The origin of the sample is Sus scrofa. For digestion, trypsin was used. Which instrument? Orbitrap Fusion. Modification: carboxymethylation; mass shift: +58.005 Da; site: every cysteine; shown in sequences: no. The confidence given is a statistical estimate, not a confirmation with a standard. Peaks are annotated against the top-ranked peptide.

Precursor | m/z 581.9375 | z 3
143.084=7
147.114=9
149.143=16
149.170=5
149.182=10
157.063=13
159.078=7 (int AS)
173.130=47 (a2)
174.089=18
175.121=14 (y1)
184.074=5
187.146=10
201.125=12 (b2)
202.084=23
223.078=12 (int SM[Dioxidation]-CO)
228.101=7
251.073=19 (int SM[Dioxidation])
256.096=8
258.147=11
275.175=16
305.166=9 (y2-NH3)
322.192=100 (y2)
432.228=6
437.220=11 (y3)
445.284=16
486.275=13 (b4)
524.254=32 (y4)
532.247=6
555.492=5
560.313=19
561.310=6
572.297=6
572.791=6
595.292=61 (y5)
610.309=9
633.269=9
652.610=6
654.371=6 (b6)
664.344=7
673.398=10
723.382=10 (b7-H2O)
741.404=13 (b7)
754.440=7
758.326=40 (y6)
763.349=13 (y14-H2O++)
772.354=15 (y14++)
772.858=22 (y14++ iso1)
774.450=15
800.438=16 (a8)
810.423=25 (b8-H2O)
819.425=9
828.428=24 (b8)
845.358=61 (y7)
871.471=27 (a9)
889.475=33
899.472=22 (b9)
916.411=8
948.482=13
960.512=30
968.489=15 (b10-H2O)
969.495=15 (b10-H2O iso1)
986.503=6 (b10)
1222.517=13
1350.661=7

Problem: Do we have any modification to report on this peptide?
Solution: Yes. What should be reported: dioxidation on M11.

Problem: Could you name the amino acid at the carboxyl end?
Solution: R = arginine.

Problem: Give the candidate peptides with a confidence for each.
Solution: SLERPASSASM[Dioxidation]ASDFR
Confidence: strong

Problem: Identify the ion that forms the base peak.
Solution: For m/z 322.192, the assignment is y2: the last 2 residues (FR), charge 1+.

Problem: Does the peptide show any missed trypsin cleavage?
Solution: Zero missed sites.

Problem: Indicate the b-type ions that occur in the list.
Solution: b2, b4, b6, b7, b8, b9 and b10.

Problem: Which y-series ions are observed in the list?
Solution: y1, y2, y3, y4, y5, y6, y7 and y14.